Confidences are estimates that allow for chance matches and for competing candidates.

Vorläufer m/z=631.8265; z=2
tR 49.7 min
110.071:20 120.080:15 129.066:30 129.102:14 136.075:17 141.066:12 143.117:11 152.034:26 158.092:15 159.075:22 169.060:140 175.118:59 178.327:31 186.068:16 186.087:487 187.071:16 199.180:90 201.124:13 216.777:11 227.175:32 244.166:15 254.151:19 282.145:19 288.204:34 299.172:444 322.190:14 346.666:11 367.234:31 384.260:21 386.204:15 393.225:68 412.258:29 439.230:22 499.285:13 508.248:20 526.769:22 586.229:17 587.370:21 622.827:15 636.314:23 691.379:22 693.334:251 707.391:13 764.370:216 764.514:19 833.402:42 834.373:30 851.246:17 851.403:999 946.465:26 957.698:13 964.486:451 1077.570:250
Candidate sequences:
#1 GQLISAGQDAFR, 99%
Mods: none
Elemental formula: C54H87N17O18
Precursor error: -2.4 ppm
Bonds covered: 10 of 11
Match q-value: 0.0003
Identified fragments: 175.118 = y1 | 322.190 = y2 | 393.225 = y3 | 508.248 = y4 | 636.314 = y5 | 693.334 = y6 | 764.370 = y7 | 851.403 = y8 | 964.486 = y9 | 1077.570 = y10 | 186.087 = b2 | 299.172 = b3 | 412.258 = b4 | 499.285 = b5 | 833.402 = y8-H2O | 834.373 = y8-NH3 | 946.465 = y9-H2O | 169.060 = b2-NH3 | 282.145 = b3-NH3 | 158.092 = a2 | 384.260 = a4 | 622.827 = precursor-H2O^2 | 129.066 = int. AG | 141.066 = int. SA-H2O | 159.075 = int. SA | 187.071 = int. DA | 199.180 = int. LI-CO | 201.124 = int. IS | 227.175 = int. LI | 120.080 = imm. F

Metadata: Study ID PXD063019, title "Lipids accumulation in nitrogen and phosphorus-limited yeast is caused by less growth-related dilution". Species listed for the study: Yarrowia lipolytica and Rhodotorula toruloides. Sample conditions: strain: IFO0880; material: cells; method: label-free data-dependent acquisition, Orbitrap Fusion Lumos. Enzyme used for proteolysis: trypsin. Tandem mass spectra were obtained by HCD.